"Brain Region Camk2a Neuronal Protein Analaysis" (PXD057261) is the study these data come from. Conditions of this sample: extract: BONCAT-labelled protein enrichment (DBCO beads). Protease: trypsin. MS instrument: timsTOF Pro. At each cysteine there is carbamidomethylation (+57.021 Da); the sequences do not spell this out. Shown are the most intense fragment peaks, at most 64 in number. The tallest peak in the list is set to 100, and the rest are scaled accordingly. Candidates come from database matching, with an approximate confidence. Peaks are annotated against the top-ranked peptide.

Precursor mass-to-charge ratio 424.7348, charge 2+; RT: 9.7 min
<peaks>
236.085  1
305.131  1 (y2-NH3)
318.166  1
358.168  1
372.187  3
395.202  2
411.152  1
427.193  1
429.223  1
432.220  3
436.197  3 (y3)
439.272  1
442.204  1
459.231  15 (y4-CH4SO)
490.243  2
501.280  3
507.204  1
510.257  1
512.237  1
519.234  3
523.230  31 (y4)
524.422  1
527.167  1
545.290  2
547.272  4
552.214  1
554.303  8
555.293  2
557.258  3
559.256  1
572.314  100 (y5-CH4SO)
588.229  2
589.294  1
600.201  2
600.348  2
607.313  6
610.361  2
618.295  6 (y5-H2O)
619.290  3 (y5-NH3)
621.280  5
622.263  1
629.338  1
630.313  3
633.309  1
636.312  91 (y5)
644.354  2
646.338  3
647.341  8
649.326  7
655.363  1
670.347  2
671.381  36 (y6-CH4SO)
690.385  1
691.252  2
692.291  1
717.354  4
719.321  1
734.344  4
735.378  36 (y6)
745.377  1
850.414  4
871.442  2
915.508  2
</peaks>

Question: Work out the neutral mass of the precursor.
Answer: A neutral mass of 847.455 Da follows from (m/z − 1.00728) × 2.

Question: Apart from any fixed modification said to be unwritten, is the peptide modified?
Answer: Reportable modification: yes; oxidation on M6.

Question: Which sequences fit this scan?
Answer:
1. IVLSNM[Oxidation]R - strong

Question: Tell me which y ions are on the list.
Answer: y3, y4, y5 and y6.